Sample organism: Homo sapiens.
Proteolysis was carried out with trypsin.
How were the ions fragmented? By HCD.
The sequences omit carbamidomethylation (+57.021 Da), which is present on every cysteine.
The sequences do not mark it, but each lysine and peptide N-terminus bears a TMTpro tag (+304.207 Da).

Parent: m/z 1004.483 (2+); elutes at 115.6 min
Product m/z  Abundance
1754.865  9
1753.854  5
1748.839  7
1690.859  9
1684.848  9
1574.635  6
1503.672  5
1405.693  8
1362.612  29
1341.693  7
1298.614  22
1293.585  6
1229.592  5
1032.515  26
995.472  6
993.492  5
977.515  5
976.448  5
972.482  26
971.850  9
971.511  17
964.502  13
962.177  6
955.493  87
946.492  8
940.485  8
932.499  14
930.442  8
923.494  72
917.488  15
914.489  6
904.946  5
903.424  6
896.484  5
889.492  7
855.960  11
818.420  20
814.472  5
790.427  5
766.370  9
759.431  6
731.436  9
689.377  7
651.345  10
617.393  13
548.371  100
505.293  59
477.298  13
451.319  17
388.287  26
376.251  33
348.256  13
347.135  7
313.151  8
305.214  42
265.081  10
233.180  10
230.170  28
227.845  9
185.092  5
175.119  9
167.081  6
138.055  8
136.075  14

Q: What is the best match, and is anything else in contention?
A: AEPSEVDM[Oxidation]NS[Phospho]PK
ID confidence: confident

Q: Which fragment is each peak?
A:
167.081 PS-H2O internal
185.092 PS internal
305.214 intact tag
348.256 a1
376.251 b1
451.319 y1
477.298 a2
505.293 b2
548.371 y2
617.393 y3-H3PO4
689.377 b4
731.436 y4-H3PO4
790.427 a5
818.420 b5
889.492 a6
917.488 b6
955.493 precursor-H3PO4 2+
972.482 precursor-CH4SO 2+
976.448 y5
993.492 y6-H3PO4
995.472 precursor-H2O 2+
1032.515 b7
1229.592 b9-CH4SO
1293.585 b9
1362.612 b10-H3PO4
1405.693 y10-H3PO4
1503.672 y10